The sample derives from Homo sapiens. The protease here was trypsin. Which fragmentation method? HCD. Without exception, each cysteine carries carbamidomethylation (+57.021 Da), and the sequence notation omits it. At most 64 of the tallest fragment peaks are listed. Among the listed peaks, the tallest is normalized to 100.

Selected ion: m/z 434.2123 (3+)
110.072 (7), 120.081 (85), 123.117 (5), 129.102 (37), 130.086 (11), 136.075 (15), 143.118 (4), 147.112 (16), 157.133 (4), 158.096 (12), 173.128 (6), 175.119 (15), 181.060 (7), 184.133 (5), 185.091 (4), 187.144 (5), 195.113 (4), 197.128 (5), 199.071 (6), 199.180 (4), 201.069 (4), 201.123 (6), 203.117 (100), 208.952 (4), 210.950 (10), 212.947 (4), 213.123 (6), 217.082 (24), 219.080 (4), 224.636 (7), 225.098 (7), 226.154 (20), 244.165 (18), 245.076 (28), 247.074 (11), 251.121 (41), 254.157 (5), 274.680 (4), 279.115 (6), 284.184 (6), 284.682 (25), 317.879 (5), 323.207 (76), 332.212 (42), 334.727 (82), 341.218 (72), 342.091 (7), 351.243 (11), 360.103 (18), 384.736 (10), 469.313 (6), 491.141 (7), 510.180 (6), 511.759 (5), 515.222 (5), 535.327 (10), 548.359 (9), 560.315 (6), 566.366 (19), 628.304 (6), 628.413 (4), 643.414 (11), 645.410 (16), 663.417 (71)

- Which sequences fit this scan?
  FMDEDPPKPPK
Est. probability: 0.99

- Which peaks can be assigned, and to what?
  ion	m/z
Imm-F	120.081
y1-H2O+	129.102
y1-NH3+	130.086
y1+	147.112
y2-H2O+	226.154
y2+	244.165
a2+	251.121
b2+	279.115
y3-H2O+	323.207
y6++	332.212
y3+	341.218
int. DED-H2O	342.091
int. DED	360.103
y4+	469.313
int. MDED	491.141
y9++	511.759
y5+	566.366
y6+	663.417

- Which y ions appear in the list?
  y1, y2, y3, y4, y5, y6 and y9.

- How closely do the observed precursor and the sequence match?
  The theoretical m/z is 434.2129, which gives an error of -1.4 ppm.